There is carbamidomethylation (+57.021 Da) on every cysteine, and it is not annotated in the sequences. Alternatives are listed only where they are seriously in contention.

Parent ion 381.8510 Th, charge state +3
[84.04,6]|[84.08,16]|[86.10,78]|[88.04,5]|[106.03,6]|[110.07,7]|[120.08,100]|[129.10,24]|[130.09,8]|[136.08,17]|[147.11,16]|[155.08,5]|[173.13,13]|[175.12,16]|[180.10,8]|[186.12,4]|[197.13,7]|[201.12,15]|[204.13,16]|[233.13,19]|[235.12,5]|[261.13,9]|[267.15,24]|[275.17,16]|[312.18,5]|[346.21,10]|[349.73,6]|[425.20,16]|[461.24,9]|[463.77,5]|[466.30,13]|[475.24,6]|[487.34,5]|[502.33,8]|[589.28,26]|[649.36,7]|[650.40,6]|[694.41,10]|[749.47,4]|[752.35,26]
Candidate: FFPYNYHR
Reliability: almost certain, 99%
PTMs: none | Elemental formula: C57H70N14O12 | Monoisotopic mass: 1142.5298 Da | Matched intensity: 45% | Cleavages seen: 6 of 7 | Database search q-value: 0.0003 | Protein match: PDZ domain-containing protein 11 (PDZD11, Q5EBL8) | Species: Homo sapiens
Explained peaks:
  120.08 Imm-F
  752.35 y5
  589.28 y4
  267.15 a2
  233.13 internal-PY-CO
  136.08 Imm-Y
  175.12 y1
  425.20 y6 2+
  261.13 internal-PY
  110.07 Imm-H
  475.24 y3
  312.18 y2

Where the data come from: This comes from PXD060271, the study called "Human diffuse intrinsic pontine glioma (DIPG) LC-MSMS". The biological material was derived from Homo sapiens. enzyme=trypsin. Mass spectrometer Q Exactive HF, fragmentation HCD.